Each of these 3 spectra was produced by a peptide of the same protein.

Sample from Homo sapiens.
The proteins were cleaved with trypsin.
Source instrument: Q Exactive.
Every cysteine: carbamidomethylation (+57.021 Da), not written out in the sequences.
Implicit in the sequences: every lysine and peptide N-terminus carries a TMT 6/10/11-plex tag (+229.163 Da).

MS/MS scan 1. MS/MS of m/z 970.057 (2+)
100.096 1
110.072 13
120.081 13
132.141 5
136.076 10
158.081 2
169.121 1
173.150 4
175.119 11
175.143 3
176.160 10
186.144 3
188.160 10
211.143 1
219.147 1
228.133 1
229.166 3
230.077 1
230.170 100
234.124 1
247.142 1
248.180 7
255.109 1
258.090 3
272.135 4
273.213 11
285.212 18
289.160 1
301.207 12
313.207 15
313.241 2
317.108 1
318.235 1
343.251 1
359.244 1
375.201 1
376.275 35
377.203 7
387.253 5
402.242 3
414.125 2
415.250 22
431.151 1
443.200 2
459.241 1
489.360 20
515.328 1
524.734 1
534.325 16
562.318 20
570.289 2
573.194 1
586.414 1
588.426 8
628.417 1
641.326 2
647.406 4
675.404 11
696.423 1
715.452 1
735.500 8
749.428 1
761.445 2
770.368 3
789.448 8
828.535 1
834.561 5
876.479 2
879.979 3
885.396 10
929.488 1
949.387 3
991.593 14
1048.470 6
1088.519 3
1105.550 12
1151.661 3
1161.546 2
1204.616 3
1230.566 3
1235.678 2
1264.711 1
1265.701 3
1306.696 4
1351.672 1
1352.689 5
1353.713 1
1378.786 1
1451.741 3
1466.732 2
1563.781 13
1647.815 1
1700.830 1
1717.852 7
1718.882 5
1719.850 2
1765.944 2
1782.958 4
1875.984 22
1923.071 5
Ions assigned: {"y1 +K": 376.275, "y2 +L": 489.360, "y3 +V": 588.426, "y4 +F": 735.500, "y5 +V": 834.561, "y9": 1264.711, "b1 +A": 301.207, "b2 +N": 415.250, "b3 +F": 562.318, "b4 +L": 675.404, "b5 +N": 789.448, "b6 +S": 876.479, "b8 +ND": 1105.550, "b9 +V": 1204.616, "b10 +F": 1351.672, "b8-NH3": 1088.519, "a1": 273.213, "a2": 387.253, "a3": 534.325, "a4": 647.406, "int SND": 317.108, "int NFL": 375.201, "int NSND": 431.151, "imm F": 120.081, "cleaved tag": 230.170}
Leading candidate: ANFLNSNDVFVLK
Chance of being right: 0.99

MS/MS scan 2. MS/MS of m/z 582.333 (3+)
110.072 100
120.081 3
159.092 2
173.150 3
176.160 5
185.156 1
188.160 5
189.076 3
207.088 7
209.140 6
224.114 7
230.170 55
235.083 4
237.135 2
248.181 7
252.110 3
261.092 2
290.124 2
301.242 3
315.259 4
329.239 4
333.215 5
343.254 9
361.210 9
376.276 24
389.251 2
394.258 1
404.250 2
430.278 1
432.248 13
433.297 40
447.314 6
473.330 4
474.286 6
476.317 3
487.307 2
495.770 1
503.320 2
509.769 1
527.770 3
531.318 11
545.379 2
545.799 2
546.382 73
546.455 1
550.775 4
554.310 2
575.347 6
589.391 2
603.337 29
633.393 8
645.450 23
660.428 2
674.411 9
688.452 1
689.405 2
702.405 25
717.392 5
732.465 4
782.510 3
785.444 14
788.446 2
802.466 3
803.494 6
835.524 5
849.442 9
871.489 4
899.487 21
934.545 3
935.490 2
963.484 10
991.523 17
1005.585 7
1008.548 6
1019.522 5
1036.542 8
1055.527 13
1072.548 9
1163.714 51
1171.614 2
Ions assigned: {"y1 +K": 376.276, "y2 +G": 433.297, "y3 +L": 546.382, "y4 +V": 645.450, "y5 +H": 782.510, "b1 +L": 343.254, "b3 +ME": 603.337, "b4 +V": 702.405, "b5 +M(+15.99)": 849.442, "b6 +N": 963.484, "b7++ +H": 550.775, "b5-CH4SO": 785.444, "b6-CH4SO": 899.487, "b7-CH4SO": 1036.542, "a1": 315.259, "a3": 575.347, "a4": 674.411, "a6": 935.490, "int HV-CO": 209.140, "int NH-CO": 224.114, "int HV": 237.135, "int NH": 252.110, "int ME": 261.092, "imm H": 110.072, "cleaved tag": 230.170}
Leading candidate: LMEVM(+15.99)NHVLGK
Chance of being right: 0.99

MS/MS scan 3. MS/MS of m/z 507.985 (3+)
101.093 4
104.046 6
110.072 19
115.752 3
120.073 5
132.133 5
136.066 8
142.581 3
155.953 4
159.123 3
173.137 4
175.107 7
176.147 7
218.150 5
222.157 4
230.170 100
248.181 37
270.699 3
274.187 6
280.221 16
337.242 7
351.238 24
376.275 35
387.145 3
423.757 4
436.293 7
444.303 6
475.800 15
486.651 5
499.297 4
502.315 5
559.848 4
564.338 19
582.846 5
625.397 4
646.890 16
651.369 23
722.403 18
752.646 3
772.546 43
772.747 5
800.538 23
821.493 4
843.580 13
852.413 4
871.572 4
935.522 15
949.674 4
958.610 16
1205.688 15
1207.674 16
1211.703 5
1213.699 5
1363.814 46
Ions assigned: {"y1 +K": 376.275, "y3 +GM": 564.338, "y4 +S": 651.369, "y5 +A": 722.403, "y8 +GGV": 935.522, "b3++ +KGG": 351.238, "b4 +V": 800.538, "b5 +A": 871.572, "b5++": 436.293, "b6 +S": 958.610, "a4": 772.546, "a5": 843.580, "prec-NH3+++": 502.315, "cleaved tag": 230.170}
Leading candidate: KGGVASGMK
Chance of being right: 0.99

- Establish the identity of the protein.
  Villin-1 (VIL1, P09327).

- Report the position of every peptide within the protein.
  KGGVASGMK (119-127), LMEVMNHVLGK (222-232), ANFLNSNDVFVLK (537-549).

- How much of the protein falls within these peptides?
  4% of the sequence (33 out of 827 residues).